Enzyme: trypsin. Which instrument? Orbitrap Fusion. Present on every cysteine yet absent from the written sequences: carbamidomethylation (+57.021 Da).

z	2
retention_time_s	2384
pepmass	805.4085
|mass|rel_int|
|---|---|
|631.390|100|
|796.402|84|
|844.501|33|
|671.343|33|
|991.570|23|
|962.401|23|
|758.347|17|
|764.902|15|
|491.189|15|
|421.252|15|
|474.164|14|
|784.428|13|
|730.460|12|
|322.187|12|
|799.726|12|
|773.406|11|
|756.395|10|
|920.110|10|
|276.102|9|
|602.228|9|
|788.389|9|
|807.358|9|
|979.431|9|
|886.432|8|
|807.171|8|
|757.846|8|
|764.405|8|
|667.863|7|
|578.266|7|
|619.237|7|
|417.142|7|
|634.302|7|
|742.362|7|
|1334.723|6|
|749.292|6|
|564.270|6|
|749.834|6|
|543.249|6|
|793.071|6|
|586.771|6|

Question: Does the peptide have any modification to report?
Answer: Yes, list oxidation on M2.

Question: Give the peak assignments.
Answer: y2 +FR at 322.187 | y3 +V at 421.252 | y5 +PI at 631.390 | y6 +V at 730.460 | y7 +N at 844.501 | y8 +F at 991.570 | y12 at 1334.723 | y12++ at 667.863 | b2 +QM(+15.99) at 276.102 | b5 +TGG at 491.189 | b9 at 979.431 | b4-NH3 at 417.142 | b5-NH3 at 474.164 | b6-NH3 at 602.228 | b7-NH3 at 749.292 | b9-NH3 at 962.401 | parent-CH4SO++ at 773.406 | parent-H2O++ at 796.402

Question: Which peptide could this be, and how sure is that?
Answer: QM(+15.99)TGGQFNVPIVFR
Reliability: 99%

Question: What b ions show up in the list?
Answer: b2, b5 and b9.

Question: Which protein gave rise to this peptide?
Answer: Pyruvate dehydrogenase E1 component beta subunit (pdhB, A0A1G5AXS6, Flavobacterium anhuiense), residues 103 to 116.

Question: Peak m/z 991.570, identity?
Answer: m/z 991.570 = y8; the last 8 residues (FNVPIVFR), charge 1+.